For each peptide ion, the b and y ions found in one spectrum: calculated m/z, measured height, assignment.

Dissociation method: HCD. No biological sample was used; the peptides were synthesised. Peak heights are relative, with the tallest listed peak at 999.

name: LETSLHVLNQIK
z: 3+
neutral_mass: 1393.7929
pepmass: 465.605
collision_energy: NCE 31
masses: [576.840,243.134,147.113,641.362,714.451,426.259,447.258,615.382,526.317,851.510,502.298,482.801,260.197,390.716,388.255,341.182,431.214,544.298,1135.611,964.594,681.357,357.729,1051.626]
heights: [999,709,658,632,601,465,316,295,293,248,229,161,147,106,94,52,44,28,27,27,23,13,6]
assignment: ["y10 2+","b2","y1","y11 2+","y6","y7 2+","b8 2+","y5","y9 2+","y7","y4","y8 2+","y2","b7 2+","y3","b6 2+","b4","b5","b10","y8","b6","y6 2+","y9"]

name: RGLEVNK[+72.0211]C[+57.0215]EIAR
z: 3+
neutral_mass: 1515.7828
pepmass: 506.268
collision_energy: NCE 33
masses: [456.257,488.283,669.368,175.119,555.325,359.240,435.246,246.156,869.484,327.214,680.848,214.130]
heights: [999,946,631,563,506,494,451,355,192,188,92,16]
assignment: ["b4","y4","b6","y1","b5","y3","b7 2+","y2","b7","b3","y11 2+","b2"]

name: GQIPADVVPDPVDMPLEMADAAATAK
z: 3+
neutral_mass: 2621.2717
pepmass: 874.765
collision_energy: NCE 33
masses: [186.087,1188.593,849.413,978.456,718.373,780.425,647.336,299.171,594.800,1091.540,1434.660,1319.633,147.113,532.309,681.357,815.894,390.235,461.272,319.198,218.150,1303.653,921.934,1630.781,992.505,1842.861,660.320]
heights: [999,908,479,401,390,341,315,272,271,250,246,239,225,222,175,138,128,117,112,104,101,100,87,79,75,64]
assignment: ["b2","y12","y9","y10","y8","b8","y7","b3","y12 2+","y11","y14","y13","y1","y6","b7","y16 2+","y4","y5","y3","y2","b13","y18 2+","y16","b10","y18","y13 2+"]

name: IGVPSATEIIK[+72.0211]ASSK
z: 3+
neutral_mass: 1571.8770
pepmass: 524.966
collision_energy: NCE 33
masses: [525.303,592.330,705.414,392.214,147.113,818.498,171.113,755.393,321.177,626.351,947.541]
heights: [999,440,410,348,294,196,187,151,145,79,78]
assignment: ["b6","y5","y6","y4","y1","y7","b2","b8","y3","b7","y8"]

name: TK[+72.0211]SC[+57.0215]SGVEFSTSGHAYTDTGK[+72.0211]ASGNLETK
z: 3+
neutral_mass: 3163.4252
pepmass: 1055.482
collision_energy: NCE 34
masses: [302.171,389.203,248.160,819.421,1177.606,1393.681,661.352,748.384,147.113,1076.558,1627.781,1308.607,1556.744,792.356,604.330,377.203]
heights: [999,684,464,425,372,350,288,267,256,197,193,187,177,149,140,137]
assignment: ["b2","b3","y2","y8","y11","y13","y6","y7","y1","y10","y15","y25 2+","y14","b7","y5","y3"]

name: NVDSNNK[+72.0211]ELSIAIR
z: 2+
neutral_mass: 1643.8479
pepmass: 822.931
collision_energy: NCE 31
masses: [175.119,214.119,801.483,1431.744,359.240,559.356,672.440,329.146,1115.642,1001.599,1229.685,288.203,1316.717,472.324,487.215,558.325,844.380,644.263,530.221,973.422,1173.538,658.862]
heights: [999,913,886,768,723,619,526,446,404,370,303,271,235,170,120,99,70,63,56,21,17,8]
assignment: ["y1","b2","y7","y12","y3","y5","y6","b3","y9","y8","y10","y2","y11","y4","b8 2+","y9 2+","b7","b6","b5","b8","b10","y11 2+"]

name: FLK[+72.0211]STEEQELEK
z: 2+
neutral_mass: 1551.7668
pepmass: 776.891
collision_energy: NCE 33
masses: [1092.505,1292.622,1005.474,461.276,147.113,904.426,261.160,775.383,389.239,518.282,646.341,276.155,646.814,548.308]
heights: [999,518,413,385,260,173,150,145,109,104,90,82,49,25]
assignment: ["y9","y10","y8","b3","y1","y7","b2","y6","y3","y4","y5","y2","y10 2+","b4"]

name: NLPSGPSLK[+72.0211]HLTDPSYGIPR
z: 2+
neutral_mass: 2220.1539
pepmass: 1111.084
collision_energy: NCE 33
masses: [789.425,997.521,1255.643,1455.759,1118.584,1005.500,272.172,905.478,1432.743,904.452,876.968,228.134,175.119,442.277,692.373,1752.928,1103.584,1568.843,1216.668,1994.034,325.187,605.341,385.256,1054.063,1655.875,1809.949,966.525,728.383,1896.981,948.994,766.409,469.241,1317.716]
heights: [999,360,236,121,119,116,90,82,75,52,48,31,29,27,24,24,24,20,20,19,19,18,17,17,16,16,15,13,12,12,11,11,10]
assignment: ["y7","y18 2+","y11","y12","y10","y9","y2","y16 2+","b13","y8","y15 2+","b2","y1","y4","y6","y15","b10","y13","b11","y18","b3","y5","y3","y19 2+","y14","y16","b9","y12 2+","y17","y17 2+","b8","b5","b12"]

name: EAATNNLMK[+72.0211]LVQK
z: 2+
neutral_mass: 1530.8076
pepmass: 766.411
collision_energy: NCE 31
masses: [147.113,818.480,201.087,374.240,1159.650,487.324,687.440,373.172,272.124,931.565,630.853,275.171,579.795,666.371,1260.698,1045.607,523.307,714.342,1045.498,629.329,523.253,601.258,693.358]
heights: [999,446,351,348,344,245,234,232,218,188,185,179,125,113,95,78,70,61,29,18,16,11,9]
assignment: ["y1","y6","b2","y3","y9","y4","y5","b4","b3","y7","y10 2+","y2","b10 2+","y11 2+","y10","y8","y8 2+","b7","b9","b11 2+","b9 2+","b6","b12 2+"]

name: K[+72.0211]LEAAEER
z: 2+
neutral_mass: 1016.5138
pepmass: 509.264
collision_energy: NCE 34
masses: [704.321,817.405,575.278,175.119,304.162,314.207,443.250,504.241,433.204,514.287]
heights: [999,380,332,197,173,117,109,106,37,6]
assignment: ["y6","y7","y5","y1","y2","b2","b3","y4","y3","b4"]

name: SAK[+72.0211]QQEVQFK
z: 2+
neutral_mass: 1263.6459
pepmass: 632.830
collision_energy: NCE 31
masses: [359.193,294.181,906.468,778.409,147.113,422.240,159.076,650.351,553.796,521.308,1106.584,487.251,744.352,1118.548,843.421,453.738,971.479,559.777]
heights: [999,656,595,552,533,356,342,295,261,223,142,119,108,21,17,17,16,15]
assignment: ["b3","y2","y7","y6","y1","y3","b2","y5","y8 2+","y4","y8","b4","b6","b9","b7","y7 2+","b8","b9 2+"]

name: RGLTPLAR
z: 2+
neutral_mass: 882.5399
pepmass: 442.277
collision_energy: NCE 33
masses: [175.119,428.262,727.446,638.398,709.436,456.293,670.425,557.341,263.161,246.156,228.650,327.214]
heights: [999,459,430,375,245,242,131,80,61,42,37,30]
assignment: ["y1","b4","y7","b6","b7","y4","y6","y5","b5 2+","y2","y4 2+","b3"]

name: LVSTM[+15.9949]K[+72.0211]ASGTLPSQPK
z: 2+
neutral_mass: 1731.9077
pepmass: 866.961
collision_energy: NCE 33
masses: [556.309,914.494,985.531,244.166,1185.647,748.391,827.462,669.393,213.160,1520.762,770.441,147.113,372.224,1332.683,300.192,906.460,459.256]
heights: [999,655,564,424,300,178,178,147,124,74,72,65,60,58,49,41,31]
assignment: ["y5","y9","y10","y2","y11","b6","y8","y6","b2","y14","y7","y1","y3","y12","b3","b8","y4"]

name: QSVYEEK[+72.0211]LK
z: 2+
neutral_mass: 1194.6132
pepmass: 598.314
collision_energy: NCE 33
masses: [881.461,718.398,589.356,147.113,980.530,460.313,260.197,216.098,1067.562,315.166,441.234,1049.515,295.181]
heights: [999,621,467,430,357,280,201,197,174,130,92,50,46]
assignment: ["y6","y5","y4","y1","y7","y3","y2","b2","y8","b3","y6 2+","b8","y4 2+"]